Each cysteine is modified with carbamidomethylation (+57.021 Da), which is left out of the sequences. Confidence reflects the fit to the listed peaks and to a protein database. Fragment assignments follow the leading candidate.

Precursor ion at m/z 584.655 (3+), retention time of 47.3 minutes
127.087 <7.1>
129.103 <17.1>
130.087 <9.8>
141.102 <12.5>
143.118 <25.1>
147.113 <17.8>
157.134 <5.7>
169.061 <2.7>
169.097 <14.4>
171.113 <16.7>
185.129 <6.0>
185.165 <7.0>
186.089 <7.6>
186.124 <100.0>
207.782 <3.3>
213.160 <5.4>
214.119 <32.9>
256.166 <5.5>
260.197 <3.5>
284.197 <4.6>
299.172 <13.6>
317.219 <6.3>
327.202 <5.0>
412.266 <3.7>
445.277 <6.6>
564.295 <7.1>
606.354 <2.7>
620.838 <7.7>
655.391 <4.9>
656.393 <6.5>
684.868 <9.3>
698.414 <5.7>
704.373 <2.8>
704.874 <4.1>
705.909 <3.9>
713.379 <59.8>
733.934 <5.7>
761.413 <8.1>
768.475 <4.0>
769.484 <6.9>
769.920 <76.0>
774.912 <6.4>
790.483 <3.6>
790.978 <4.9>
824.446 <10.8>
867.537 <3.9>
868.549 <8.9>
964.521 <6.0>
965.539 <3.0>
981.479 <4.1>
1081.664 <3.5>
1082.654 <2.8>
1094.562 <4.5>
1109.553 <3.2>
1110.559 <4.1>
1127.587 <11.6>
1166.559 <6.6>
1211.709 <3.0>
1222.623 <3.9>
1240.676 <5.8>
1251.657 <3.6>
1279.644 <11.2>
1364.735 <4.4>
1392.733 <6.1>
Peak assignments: 147.11 -> y1 +K; 260.20 -> y2 +L; 317.22 -> y3 +G; 445.28 -> y5 +GA; 964.52 -> y9; 1127.59 -> y10 +Y; 564.30 -> y10 2+; 1240.68 -> y11 +I; 620.84 -> y11 2+; 684.87 -> y12 2+ +Q; 713.38 -> y13 2+ +G; 769.92 -> y14 2+ +I; 214.12 -> b2 +NV; 327.20 -> b3 +I; 129.10 -> y1-H2O; 130.09 -> y1-NH3; 1110.56 -> y10-NH3; 761.41 -> y14-NH3 2+; 186.12 -> a2; 143.12 -> internal-IG-CO; 171.11 -> internal-IG; 185.17 -> internal-VI-CO; 186.09 -> internal-GQ; 213.16 -> internal-VI; 299.17 -> internal-IGQ
Potential peptides:
1. NVIGQIYSRFEGAGLK: firm
Chemical formula: C79H126N22O23
Calculated monoisotopic mass: 1750.9366 Da
Intensity explained: 69%
Cleavages seen: 10 of 15
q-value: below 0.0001
Neutral mass: 1750.943 Da
Order not shown by the fragments: N1-V2, S8-E11, G12-A13

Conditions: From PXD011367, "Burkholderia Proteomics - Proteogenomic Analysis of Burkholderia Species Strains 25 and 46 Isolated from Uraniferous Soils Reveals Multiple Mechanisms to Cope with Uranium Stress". Sampled organism(s): Burkholderia sp. H5.7(2011). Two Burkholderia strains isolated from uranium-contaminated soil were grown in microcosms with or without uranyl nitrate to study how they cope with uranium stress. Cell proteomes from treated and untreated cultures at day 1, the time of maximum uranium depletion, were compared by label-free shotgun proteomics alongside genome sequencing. The proteins had been digested by trypsin. For these measurements the instrument was Q Exactive.